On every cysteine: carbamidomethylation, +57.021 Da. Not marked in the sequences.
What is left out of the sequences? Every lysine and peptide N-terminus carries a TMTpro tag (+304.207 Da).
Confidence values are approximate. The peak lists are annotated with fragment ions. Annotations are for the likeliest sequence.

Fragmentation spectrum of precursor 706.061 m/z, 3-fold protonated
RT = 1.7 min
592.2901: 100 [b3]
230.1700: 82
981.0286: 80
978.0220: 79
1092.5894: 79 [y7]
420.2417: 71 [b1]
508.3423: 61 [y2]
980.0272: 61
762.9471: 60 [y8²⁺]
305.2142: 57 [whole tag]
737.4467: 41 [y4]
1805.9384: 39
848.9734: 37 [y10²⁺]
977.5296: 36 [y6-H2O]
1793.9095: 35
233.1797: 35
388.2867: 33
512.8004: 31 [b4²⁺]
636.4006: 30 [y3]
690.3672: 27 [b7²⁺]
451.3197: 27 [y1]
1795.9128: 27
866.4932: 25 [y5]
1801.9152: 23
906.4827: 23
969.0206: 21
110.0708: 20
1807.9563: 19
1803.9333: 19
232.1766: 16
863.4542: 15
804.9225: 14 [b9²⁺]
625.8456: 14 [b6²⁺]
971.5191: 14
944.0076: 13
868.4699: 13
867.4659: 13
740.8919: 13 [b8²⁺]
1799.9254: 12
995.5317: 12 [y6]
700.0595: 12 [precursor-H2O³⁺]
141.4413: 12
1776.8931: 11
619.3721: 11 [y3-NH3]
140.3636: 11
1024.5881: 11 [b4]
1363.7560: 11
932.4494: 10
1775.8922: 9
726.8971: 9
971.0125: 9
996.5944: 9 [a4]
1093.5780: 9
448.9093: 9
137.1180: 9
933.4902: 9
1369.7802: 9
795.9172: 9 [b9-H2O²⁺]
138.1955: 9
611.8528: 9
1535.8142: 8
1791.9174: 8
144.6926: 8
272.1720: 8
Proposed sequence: DGDKPEETQGK (prob. 99%)
Modified residues: only the fixed ones
Formula: C72[13C]21H153N17[15N]6O31
Intensity explained: 47%
Bonds covered: 9 of 10
Measured neutral mass: 2115.161 Da
Order taken from the database: G2-D3

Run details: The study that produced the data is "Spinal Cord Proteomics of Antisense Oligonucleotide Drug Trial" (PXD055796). organism=Homo sapiens. Sample details: run type: fraction series; material: spinal cord tissue; extract: high-pH reversed-phase peptide fraction; fraction: 56. Proteins were digested with trypsin. Fragmentation by HCD; spectra measured on Orbitrap Astral.